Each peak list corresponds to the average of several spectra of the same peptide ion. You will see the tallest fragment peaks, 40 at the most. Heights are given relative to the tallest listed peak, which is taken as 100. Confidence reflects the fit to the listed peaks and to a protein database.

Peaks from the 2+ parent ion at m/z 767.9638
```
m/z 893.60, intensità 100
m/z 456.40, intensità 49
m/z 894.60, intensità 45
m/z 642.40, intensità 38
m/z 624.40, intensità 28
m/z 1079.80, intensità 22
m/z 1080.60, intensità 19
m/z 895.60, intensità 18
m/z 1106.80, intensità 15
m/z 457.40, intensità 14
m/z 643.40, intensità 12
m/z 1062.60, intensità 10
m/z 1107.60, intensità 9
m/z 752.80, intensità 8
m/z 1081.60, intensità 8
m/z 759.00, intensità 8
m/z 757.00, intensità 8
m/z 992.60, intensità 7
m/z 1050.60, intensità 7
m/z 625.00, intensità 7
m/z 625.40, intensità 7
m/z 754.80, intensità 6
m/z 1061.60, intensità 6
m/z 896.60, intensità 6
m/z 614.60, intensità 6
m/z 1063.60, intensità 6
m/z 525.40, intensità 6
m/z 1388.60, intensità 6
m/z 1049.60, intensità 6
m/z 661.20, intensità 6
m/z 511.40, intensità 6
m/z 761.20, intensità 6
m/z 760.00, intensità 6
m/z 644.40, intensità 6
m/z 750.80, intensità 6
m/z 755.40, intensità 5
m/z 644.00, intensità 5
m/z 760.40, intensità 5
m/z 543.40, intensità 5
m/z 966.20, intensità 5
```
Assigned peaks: [(456.40, "y4+"), (893.60, "y8+"), (992.60, "y9+"), (1049.60, "y10+"), (1106.80, "y11+"), (661.20, "y13++"), (543.40, "b6+"), (642.40, "b7+"), (1079.80, "b11+"), (624.40, "b7-H2O+"), (1061.60, "b11-H2O+"), (1062.60, "b11-NH3+"), (759.00, "precursor-H2O++"), (457.40, "y4+ isotope"), (643.40, "b7+ isotope"), (894.60, "y8+ isotope"), (1063.60, "b11-NH3+ isotope")]
Rank 1: ITDVGGVPNLIPLVK
Certainty: 0.99
PTMs: none | Formula: C71H123N17O20 | Monoisotopic mass: 1533.9130 Da | Explained intensity: 69% | Bond coverage: 6 of 14 | Taxon: Danio rerio

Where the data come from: The origin of the sample is Danio rerio. MS2 fragmentation method: CID. Fragment masses are of low resolution, good to about 0.5 m/z.